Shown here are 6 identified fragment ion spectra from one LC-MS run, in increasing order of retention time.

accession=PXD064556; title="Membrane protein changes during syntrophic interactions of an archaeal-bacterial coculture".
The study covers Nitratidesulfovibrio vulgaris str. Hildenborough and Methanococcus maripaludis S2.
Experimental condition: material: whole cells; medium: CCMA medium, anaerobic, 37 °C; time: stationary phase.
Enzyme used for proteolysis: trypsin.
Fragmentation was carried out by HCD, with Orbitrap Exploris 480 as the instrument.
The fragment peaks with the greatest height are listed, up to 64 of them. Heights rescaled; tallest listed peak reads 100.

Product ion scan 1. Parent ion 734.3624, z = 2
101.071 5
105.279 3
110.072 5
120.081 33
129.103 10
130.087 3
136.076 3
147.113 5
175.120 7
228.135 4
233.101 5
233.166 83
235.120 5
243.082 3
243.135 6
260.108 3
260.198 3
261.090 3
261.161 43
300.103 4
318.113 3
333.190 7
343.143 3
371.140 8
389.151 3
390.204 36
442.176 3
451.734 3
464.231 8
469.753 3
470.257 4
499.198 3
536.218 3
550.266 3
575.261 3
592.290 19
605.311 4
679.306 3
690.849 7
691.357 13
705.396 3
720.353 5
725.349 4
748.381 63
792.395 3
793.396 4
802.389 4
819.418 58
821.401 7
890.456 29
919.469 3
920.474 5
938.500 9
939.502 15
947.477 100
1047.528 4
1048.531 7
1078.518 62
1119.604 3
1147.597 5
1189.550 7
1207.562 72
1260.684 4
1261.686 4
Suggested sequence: FIEMGAAGVQMGTR
Reliability: firm, 99%
Fragment matches:
101.071 5 Imm-Q
105.279 3 unknown
110.072 5 unknown
120.081 33 Imm-F
129.103 10 unknown
130.087 3 unknown
136.076 3 unknown
147.113 5 unknown
175.120 7 y1
228.135 4 internal VQ
233.101 5 unknown
233.166 83 a2
235.120 5 unknown
243.082 3 internal EM-H2O
243.135 6 internal IE
260.108 3 internal QM
260.198 3 unknown
261.090 3 internal EM
261.161 43 b2
300.103 4 internal EMG-H2O
318.113 3 internal EMG
333.190 7 y3
343.143 3 unknown
371.140 8 unknown
389.151 3 internal EMGA
390.204 36 b3
442.176 3 unknown
451.734 3 unknown
464.231 8 y4
469.753 3 unknown
470.257 4 unknown
499.198 3 unknown
536.218 3 unknown
550.266 3 unknown
575.261 3 y5-NH3
592.290 19 y5
605.311 4 unknown
679.306 3 unknown
690.849 7 unknown
691.357 13 y6
705.396 3 unknown
720.353 5 unknown
725.349 4 p-H2O^2+
748.381 63 y7
792.395 3 unknown
793.396 4 unknown
802.389 4 y8-NH3
819.418 58 y8
821.401 7 unknown
890.456 29 y9
919.469 3 unknown
920.474 5 unknown
938.500 9 unknown
939.502 15 unknown
947.477 100 y10
1047.528 4 unknown
1048.531 7 unknown
1078.518 62 y11
1119.604 3 unknown
1147.597 5 unknown
1189.550 7 y12-H2O
1207.562 72 y12
1260.684 4 unknown
1261.686 4 unknown
Probably mixed in: RGDYLGGTVQVIPHVTDEIK, charge 3, m/z 733.06; its peaks: y1 147.113, y2 260.198, b5 605.311, b9 919.469, y8 938.500, b10 1047.528

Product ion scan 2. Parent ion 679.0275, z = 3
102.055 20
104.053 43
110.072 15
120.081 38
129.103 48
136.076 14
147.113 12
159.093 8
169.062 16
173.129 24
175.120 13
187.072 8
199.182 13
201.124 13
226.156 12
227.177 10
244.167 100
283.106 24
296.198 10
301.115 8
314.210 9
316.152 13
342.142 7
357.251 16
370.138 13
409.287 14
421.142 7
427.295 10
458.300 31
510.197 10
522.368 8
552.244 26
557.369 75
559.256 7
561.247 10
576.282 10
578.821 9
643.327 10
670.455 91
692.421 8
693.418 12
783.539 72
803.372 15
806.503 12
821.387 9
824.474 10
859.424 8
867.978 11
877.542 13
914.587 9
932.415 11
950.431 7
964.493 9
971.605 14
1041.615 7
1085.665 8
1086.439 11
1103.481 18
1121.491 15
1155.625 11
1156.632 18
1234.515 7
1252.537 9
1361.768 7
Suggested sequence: EGNSSAKFENGMLIVTLPK
Reliability: firm, 99%
Fragment matches:
102.055 20 a1
104.053 43 Imm-M
110.072 15 unknown
120.081 38 Imm-F
129.103 48 y1-H2O
136.076 14 unknown
147.113 12 y1
159.093 8 unknown
169.062 16 b2-H2O
173.129 24 internal VT-CO
175.120 13 unknown
187.072 8 b2
199.182 13 internal LI-CO
201.124 13 internal VT
226.156 12 y2-H2O
227.177 10 internal LI
244.167 100 y2
283.106 24 b3-H2O
296.198 10 internal IVT-H2O
301.115 8 b3
314.210 9 internal IVT
316.152 13 unknown
342.142 7 unknown
357.251 16 y3
370.138 13 b4-H2O
409.287 14 unknown
421.142 7 unknown
427.295 10 internal LIVT
458.300 31 y4
510.197 10 unknown
522.368 8 unknown
552.244 26 b11-H2O^2+
557.369 75 y5
559.256 7 unknown
561.247 10 b11^2+
576.282 10 unknown
578.821 9 unknown
643.327 10 unknown
670.455 91 y6
692.421 8 unknown
693.418 12 unknown
783.539 72 y7
803.372 15 b8-H2O
806.503 12 unknown
821.387 9 b8
824.474 10 y15^2+
859.424 8 unknown
867.978 11 y16^2+
877.542 13 unknown
914.587 9 y8
932.415 11 b9-H2O
950.431 7 b9
964.493 9 unknown
971.605 14 y9
1041.615 7 unknown
1085.665 8 unknown
1086.439 11 unknown
1103.481 18 b11-H2O
1121.491 15 b11
1155.625 11 unknown
1156.632 18 unknown
1234.515 7 b12-H2O
1252.537 9 b12
1361.768 7 y12

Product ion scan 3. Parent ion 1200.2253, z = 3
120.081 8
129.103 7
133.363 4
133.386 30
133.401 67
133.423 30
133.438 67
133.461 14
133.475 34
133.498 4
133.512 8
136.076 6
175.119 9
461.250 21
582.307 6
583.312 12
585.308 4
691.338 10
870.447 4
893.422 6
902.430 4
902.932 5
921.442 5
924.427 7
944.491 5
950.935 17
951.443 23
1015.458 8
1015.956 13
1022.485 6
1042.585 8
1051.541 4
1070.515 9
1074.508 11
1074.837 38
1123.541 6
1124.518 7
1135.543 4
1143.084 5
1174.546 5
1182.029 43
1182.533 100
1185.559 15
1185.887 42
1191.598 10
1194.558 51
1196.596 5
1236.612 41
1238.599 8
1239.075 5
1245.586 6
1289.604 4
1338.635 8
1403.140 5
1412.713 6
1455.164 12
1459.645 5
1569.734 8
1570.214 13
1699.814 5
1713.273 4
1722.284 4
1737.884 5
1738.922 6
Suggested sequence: FTEGGFREWGYEVARDEFADLTTTETEGTAGR
Reliability: good, 90%
Fragment matches:
120.081 8 Imm-F
129.103 7 unknown
133.363 4 unknown
133.386 30 unknown
133.401 67 unknown
133.423 30 unknown
133.438 67 unknown
133.461 14 unknown
133.475 34 unknown
133.498 4 unknown
133.512 8 unknown
136.076 6 Imm-Y
175.119 9 y1
461.250 21 y5
582.307 6 unknown
583.312 12 unknown
585.308 4 unknown
691.338 10 y7
870.447 4 unknown
893.422 6 b15^2+
902.430 4 unknown
902.932 5 unknown
921.442 5 y9
924.427 7 b8
944.491 5 unknown
950.935 17 b16^2+
951.443 23 b16^2+ M+1
1015.458 8 b17^2+
1015.956 13 b17^2+ M+1
1022.485 6 y10
1042.585 8 unknown
1051.541 4 unknown
1070.515 9 y20^2+
1074.508 11 y29^3+
1074.837 38 y29^3+ M+1
1123.541 6 y11
1124.518 7 b19^2+
1135.543 4 unknown
1143.084 5 unknown
1174.546 5 unknown
1182.029 43 b20^2+
1182.533 100 b20^2+ M+1
1185.559 15 unknown
1185.887 42 unknown
1191.598 10 unknown
1194.558 51 p-NH3^3+
1196.596 5 unknown
1236.612 41 y12
1238.599 8 unknown
1239.075 5 unknown
1245.586 6 unknown
1289.604 4 unknown
1338.635 8 unknown
1403.140 5 unknown
1412.713 6 unknown
1455.164 12 unknown
1459.645 5 b12
1569.734 8 y15
1570.214 13 unknown
1699.814 5 unknown
1713.273 4 unknown
1722.284 4 unknown
1737.884 5 unknown
1738.922 6 unknown

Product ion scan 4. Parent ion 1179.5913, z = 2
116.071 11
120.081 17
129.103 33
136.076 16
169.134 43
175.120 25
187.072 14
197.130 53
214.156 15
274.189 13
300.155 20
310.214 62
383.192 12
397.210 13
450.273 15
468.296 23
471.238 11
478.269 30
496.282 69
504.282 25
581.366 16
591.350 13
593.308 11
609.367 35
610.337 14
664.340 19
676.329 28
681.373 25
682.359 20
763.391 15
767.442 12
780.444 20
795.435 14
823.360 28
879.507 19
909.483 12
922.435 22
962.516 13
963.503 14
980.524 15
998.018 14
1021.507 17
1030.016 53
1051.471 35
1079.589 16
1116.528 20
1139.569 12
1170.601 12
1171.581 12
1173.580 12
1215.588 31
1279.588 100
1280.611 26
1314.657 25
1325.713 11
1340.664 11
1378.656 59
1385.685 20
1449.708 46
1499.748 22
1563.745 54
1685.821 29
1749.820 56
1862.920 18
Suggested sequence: EGIPVIWNAVVEEVM[Oxidation]GDTEVR
Reliability: firm, 99%
Fragment matches:
116.071 11 unknown
120.081 17 unknown
129.103 33 unknown
136.076 16 unknown
169.134 43 internal PV-CO
175.120 25 y1
187.072 14 b2
197.130 53 internal PV
214.156 15 unknown
274.189 13 y2
300.155 20 b3
310.214 62 internal IPV
383.192 12 unknown
397.210 13 b4
450.273 15 unknown
468.296 23 unknown
471.238 11 internal WNAV
478.269 30 b5-H2O
496.282 69 b5
504.282 25 y4
581.366 16 a6
591.350 13 b6-H2O
593.308 11 unknown
609.367 35 b6
610.337 14 internal PVIWN
664.340 19 unknown
676.329 28 y6
681.373 25 internal PVIWNA
682.359 20 unknown
763.391 15 unknown
767.442 12 unknown
780.444 20 unknown
795.435 14 b7
823.360 28 y7
879.507 19 unknown
909.483 12 b8
922.435 22 y8
962.516 13 b9-H2O
963.503 14 b9-NH3
980.524 15 b9
998.018 14 y18-CH4SO^2+
1021.507 17 y18-NH3^2+
1030.016 53 y18^2+
1051.471 35 y9
1079.589 16 b10
1116.528 20 y10-CH4SO
1139.569 12 unknown
1170.601 12 p-H2O^2+
1171.581 12 unknown
1173.580 12 unknown
1215.588 31 y11-CH4SO
1279.588 100 y11
1280.611 26 unknown
1314.657 25 y12-CH4SO
1325.713 11 unknown
1340.664 11 unknown
1378.656 59 y12
1385.685 20 unknown
1449.708 46 y13
1499.748 22 y14-CH4SO
1563.745 54 y14
1685.821 29 y15-CH4SO
1749.820 56 y15
1862.920 18 y16

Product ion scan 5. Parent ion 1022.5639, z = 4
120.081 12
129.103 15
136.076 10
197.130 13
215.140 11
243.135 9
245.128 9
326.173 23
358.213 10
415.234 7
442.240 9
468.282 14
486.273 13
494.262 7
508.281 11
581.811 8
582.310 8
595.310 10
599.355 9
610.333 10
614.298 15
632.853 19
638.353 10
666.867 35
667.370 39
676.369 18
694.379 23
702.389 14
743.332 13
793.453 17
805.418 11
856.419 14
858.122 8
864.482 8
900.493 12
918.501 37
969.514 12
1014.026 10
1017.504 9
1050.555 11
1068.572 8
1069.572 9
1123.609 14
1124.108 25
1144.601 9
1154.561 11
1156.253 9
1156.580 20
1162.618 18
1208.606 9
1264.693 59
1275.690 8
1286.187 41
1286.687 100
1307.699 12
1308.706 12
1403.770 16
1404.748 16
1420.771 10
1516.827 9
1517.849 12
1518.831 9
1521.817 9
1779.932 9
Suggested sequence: ELAEKYALPFLGAIPLDPATVVAADTGVPVVLLEGDSHAK
Reliability: good, 90%
Fragment matches:
120.081 12 Imm-F
129.103 15 y1-H2O
136.076 10 Imm-Y
197.130 13 internal VP
215.140 11 a2
243.135 9 b2
245.128 9 internal PF
326.173 23 internal PLD
358.213 10 internal LPF
415.234 7 internal PFLG
442.240 9 y4
468.282 14 internal PATVV
486.273 13 internal PFLGA
494.262 7 internal PLDPA
508.281 11 b9^2+
581.811 8 b10^2+
582.310 8 b10^2+ M+1
595.310 10 internal PLDPAT
599.355 9 internal PFLGAI
610.333 10 unknown
614.298 15 y6
632.853 19 y12^2+
638.353 10 b11^2+
666.867 35 b12^2+
667.370 39 b12^2+ M+1
676.369 18 unknown
694.379 23 unknown
702.389 14 b13^2+
743.332 13 y7
793.453 17 unknown
805.418 11 b7
856.419 14 y8
858.122 8 unknown
864.482 8 unknown
900.493 12 b8-H2O
918.501 37 b8
969.514 12 y9
1014.026 10 unknown
1017.504 9 unknown
1050.555 11 y10-H2O
1068.572 8 y10
1069.572 9 y10 M+1
1123.609 14 y23^2+
1124.108 25 y23^2+ M+1
1144.601 9 b10-H2O
1154.561 11 unknown
1156.253 9 unknown
1156.580 20 unknown
1162.618 18 b10
1208.606 9 unknown
1264.693 59 y12
1275.690 8 b11
1286.187 41 y26^2+
1286.687 100 y26^2+ M+1
1307.699 12 unknown
1308.706 12 unknown
1403.770 16 b13
1404.748 16 unknown
1420.771 10 y14
1516.827 9 b14
1517.849 12 unknown
1518.831 9 unknown
1521.817 9 y15
1779.932 9 unknown

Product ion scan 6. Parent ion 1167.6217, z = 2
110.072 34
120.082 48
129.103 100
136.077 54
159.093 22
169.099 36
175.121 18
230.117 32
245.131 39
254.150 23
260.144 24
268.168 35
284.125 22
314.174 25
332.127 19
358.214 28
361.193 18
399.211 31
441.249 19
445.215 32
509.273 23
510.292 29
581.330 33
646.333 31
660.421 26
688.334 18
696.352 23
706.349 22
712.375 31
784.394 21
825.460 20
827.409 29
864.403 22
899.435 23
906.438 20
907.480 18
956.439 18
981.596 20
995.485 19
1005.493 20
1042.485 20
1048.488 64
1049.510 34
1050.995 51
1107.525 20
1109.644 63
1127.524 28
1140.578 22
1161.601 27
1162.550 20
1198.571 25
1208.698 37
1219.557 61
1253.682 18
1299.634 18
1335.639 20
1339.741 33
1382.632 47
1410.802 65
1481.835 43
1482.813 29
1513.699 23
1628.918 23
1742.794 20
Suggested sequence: ATVYAAEFAAMVQASVLLVHSR
Reliability: good, 90%
Fragment matches:
110.072 34 Imm-H
120.082 48 Imm-F
129.103 100 unknown
136.077 54 Imm-Y
159.093 22 unknown
169.099 36 unknown
175.121 18 y1
230.117 32 unknown
245.131 39 unknown
254.150 23 b3-H2O
260.144 24 unknown
268.168 35 unknown
284.125 22 unknown
314.174 25 unknown
332.127 19 unknown
358.214 28 unknown
361.193 18 unknown
399.211 31 y3
441.249 19 unknown
445.215 32 unknown
509.273 23 unknown
510.292 29 unknown
581.330 33 unknown
646.333 31 unknown
660.421 26 unknown
688.334 18 b7-H2O
696.352 23 unknown
706.349 22 b7
712.375 31 unknown
784.394 21 unknown
825.460 20 unknown
827.409 29 unknown
864.403 22 unknown
899.435 23 unknown
906.438 20 b9-H2O
907.480 18 unknown
956.439 18 unknown
981.596 20 y9
995.485 19 b10
1005.493 20 unknown
1042.485 20 unknown
1048.488 64 unknown
1049.510 34 unknown
1050.995 51 unknown
1107.525 20 unknown
1109.644 63 y10
1127.524 28 unknown
1140.578 22 unknown
1161.601 27 unknown
1162.550 20 unknown
1198.571 25 unknown
1208.698 37 y11
1219.557 61 unknown
1253.682 18 unknown
1299.634 18 unknown
1335.639 20 b13-H2O
1339.741 33 y12
1382.632 47 unknown
1410.802 65 y13
1481.835 43 y14
1482.813 29 unknown
1513.699 23 unknown
1628.918 23 y15
1742.794 20 unknown